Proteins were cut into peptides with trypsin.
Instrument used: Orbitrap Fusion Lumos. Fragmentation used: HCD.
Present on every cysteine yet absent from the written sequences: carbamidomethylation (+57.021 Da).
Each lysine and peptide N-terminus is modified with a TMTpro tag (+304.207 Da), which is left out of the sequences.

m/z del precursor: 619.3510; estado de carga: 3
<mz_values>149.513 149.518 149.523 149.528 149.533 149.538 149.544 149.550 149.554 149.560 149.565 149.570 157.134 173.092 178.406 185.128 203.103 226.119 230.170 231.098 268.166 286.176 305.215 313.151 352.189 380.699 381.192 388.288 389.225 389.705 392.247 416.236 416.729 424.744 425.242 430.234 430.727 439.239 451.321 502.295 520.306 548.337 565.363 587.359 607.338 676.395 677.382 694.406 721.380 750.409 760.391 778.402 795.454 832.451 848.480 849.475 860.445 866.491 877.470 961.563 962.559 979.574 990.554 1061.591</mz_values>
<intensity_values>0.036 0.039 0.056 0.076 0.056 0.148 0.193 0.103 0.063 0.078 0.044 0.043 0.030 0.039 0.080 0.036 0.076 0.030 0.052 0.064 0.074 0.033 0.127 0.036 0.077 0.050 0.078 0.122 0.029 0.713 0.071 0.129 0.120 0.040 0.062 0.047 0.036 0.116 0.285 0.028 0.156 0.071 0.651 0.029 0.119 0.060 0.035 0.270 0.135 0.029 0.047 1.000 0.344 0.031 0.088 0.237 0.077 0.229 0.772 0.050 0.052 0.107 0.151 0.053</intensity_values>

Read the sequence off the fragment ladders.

The precursor has m/z 619.3510 and charge 3+, which gives a neutral mass of 1855.031 Da.

y series, read from the C-terminus, starting from water plus a proton (19.018):
y1 451.321: +432.303 = K(+304.21)
y2 565.363: +114.042 = N
y3 694.406: +129.043 = E
y4 795.454: +101.048 = T
y5 866.491: +71.037 = A
y6 979.574: +113.083 = L/I
From the final y ion to the whole peptide (MH+): 876.46 = residues left unassigned

b-ion series, N-terminus onward, starting at 1.007 (a proton):
b1 392.247: +391.240 = S with the terminal +304.21
b2 520.306: +128.059 = Q
b3 607.338: +87.032 = S
b4 721.380: +114.042 = N
b5 778.402: +57.022 = G
b6 877.470: +99.068 = V
b7 990.554: +113.084 = L/I
b8 1061.591: +71.037 = A

SQSNGVLATENK is the matched peptide, and its calculated mass is 1855.030 Da. Caveat: nothing in these steps tells L from I.

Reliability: 99%
Peak labels:
internal LA-CO: 157.13
internal AT: 173.09
internal LA: 185.13
internal TE-CO: 203.10
internal TE: 231.10
internal LAT-H2O: 268.17
internal LAT: 286.18
cleaved tag: 305.22
y4-H2O^2: 389.23
b1: 392.25
y5-H2O^2: 424.74
y1: 451.32
b2-H2O: 502.30
b2: 520.31
y2-NH3: 548.34
y2: 565.36
b3: 607.34
y3-H2O: 676.40
y3-NH3: 677.38
y3: 694.41
b4: 721.38
a5: 750.41
b5-H2O: 760.39
b5: 778.40
y4: 795.45
y5-H2O: 848.48
a6: 849.48
b6-NH3: 860.45
y5: 866.49
b6: 877.47
y6-H2O: 961.56
a7: 962.56
y6: 979.57
b7: 990.55
b8: 1061.59